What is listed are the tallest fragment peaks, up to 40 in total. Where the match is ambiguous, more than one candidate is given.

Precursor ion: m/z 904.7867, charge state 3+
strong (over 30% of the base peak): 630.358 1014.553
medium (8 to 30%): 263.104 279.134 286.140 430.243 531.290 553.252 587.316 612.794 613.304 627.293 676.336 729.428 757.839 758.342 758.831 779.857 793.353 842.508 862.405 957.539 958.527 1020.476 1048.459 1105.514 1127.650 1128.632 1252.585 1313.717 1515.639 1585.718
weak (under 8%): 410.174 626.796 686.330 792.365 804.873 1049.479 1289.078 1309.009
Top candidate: [-17.0265]-QKLDAHDAWGFFDAIGDLVVTGPTR
Certainty: very high, 99%
PTMs: cyclisation to pyroglutamate on the N-terminus | Monoisotopic mass: 2711.3344 Da | Precursor error: +1.4 ppm | Matched intensity: 74% | Cleavages seen: 14 of 24 | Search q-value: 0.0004 | Taxon: Cupriavidus metallidurans | Observed mass: 2711.338 Da | Order not fixed by the main ion series: Q1-H6, D7-A8, W9-G10, G22-R25
Assigned peaks:
430.243: y4
531.290: y5
630.358: y6
729.428: y7
842.508: y8
957.539: y9
1014.553: y10
1127.650: y11
1313.717: y13
676.336: b6
862.405: b8
1105.514: b10
553.252: b10++
1252.585: b11
626.796: b11++
757.839: b13++
1585.718: b14
793.353: b14++
263.104: int. FD
286.140: int. IGD
410.174: int. FFD
627.293: b11++ iso1
758.342: b13++ iso1

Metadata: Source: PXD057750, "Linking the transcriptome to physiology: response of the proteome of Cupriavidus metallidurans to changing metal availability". The sample was prepared from Cupriavidus metallidurans CH34. Experimental condition: medium: Tris-buffered mineral salt medium with sodium gluconate. Proteolytic enzyme: trypsin. Spectra were recorded on Orbitrap Exploris 480 using HCD fragmentation.